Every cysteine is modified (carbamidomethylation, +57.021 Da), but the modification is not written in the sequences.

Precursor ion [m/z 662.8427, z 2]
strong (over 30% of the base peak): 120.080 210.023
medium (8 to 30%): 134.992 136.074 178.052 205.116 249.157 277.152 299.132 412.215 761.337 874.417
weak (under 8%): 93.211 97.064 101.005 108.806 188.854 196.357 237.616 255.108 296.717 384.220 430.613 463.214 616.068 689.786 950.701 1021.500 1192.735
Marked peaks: 120.080 (Imm-F), 136.074 (Imm-Y), 205.116 (y2), 249.157 (a2), 277.152 (b2), 299.132 (internal PSN), 412.215 (internal PSNL), 463.214 (b4), 761.337 (b7), 874.417 (b8)
Hits:
#1 YLADPSNLFVVS - 99%
Calculated monoisotopic mass: 1323.6711 Da
Precursor mass error: -0.2 ppm
Explained intensity: 65%
Bonds covered: 5 of 11
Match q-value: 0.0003
From protein: Protein MEMO1 (MEMO1, Q9Y316)
Precursor neutral mass: 1323.671 Da
Cleavage: one end was not made by the enzyme
Residues whose order the peaks leave open: Y1-L2, A3-D4, P5-N7, F9-V10, V11-S12

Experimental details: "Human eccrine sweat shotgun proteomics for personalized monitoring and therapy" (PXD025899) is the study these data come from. This sample is of Homo sapiens origin. Sample details: material: eccrine sweat; clinical group: healthy. Proteins were cut into peptides with trypsin. The instrument in this experiment was Q Exactive Plus. Fragment peaks have been charge-reduced to 1+ wherever their charge could be determined.